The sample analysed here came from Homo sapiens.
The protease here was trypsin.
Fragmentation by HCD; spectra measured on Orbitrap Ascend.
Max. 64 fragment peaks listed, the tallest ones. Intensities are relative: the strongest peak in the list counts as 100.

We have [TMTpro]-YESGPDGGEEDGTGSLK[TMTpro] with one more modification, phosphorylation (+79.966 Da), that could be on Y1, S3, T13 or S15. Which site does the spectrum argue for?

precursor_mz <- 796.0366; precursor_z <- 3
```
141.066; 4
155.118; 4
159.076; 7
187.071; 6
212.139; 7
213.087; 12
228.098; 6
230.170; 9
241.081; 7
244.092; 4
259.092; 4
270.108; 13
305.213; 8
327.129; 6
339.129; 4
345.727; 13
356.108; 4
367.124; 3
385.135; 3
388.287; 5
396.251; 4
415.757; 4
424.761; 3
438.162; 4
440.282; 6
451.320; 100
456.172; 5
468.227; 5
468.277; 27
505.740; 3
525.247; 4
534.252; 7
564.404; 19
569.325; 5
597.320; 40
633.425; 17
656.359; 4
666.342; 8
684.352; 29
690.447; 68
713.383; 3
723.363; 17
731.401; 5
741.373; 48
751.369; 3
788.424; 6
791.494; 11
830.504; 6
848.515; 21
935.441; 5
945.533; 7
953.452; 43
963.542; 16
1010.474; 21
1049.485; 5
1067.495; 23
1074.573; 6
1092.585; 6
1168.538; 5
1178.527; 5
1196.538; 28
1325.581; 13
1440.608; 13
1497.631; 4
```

Site = S15; peptide = [TMTpro]-YESGPDGGEEDGTGS[Phospho]LK[TMTpro]. The fragment evidence, y3 at 731.401 and y4 at 788.424, agrees with S15 but not with T13. Putting the modification on S15 matches b3 at 684.352, b4 at 741.373 and b6 at 953.452; putting it on S3 does not. With the modification on S15 there is a fit to b2 at 597.320, b4 at 741.373 and b6 at 953.452; with it on Y1 there is not.

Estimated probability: 0.99
Annotation:
m/z 141.066: internal GT-H2O
m/z 159.076: internal GT
m/z 187.071: internal GE
m/z 213.087: internal PD
m/z 241.081: internal EE-H2O
m/z 244.092: internal GGE
m/z 259.092: internal EE
m/z 270.108: internal GPD
m/z 305.213: tag ion
m/z 327.129: internal GPDG
m/z 345.727: y4-H3PO4++
m/z 396.251: y5-H3PO4++
m/z 424.761: y6-H3PO4++
m/z 440.282: a1
m/z 451.320: y1
m/z 456.172: internal PDGGE
m/z 468.277: b1
m/z 564.404: y2
m/z 569.325: a2
m/z 597.320: b2
m/z 633.425: y3-H3PO4
m/z 656.359: a3
m/z 666.342: b3-H2O
m/z 684.352: b3
m/z 690.447: y4-H3PO4
m/z 713.383: a4
m/z 723.363: b4-H2O
m/z 731.401: y3
m/z 741.373: b4
m/z 788.424: y4
m/z 791.494: y5-H3PO4
m/z 848.515: y6-H3PO4
m/z 935.441: b6-H2O
m/z 953.452: b6
m/z 963.542: y7-H3PO4
m/z 1010.474: b7
m/z 1049.485: b8-H2O
m/z 1067.495: b8
m/z 1092.585: y8-H3PO4
m/z 1168.538: a9
m/z 1178.527: b9-H2O
m/z 1196.538: b9
m/z 1325.581: b10
m/z 1440.608: b11
m/z 1497.631: b12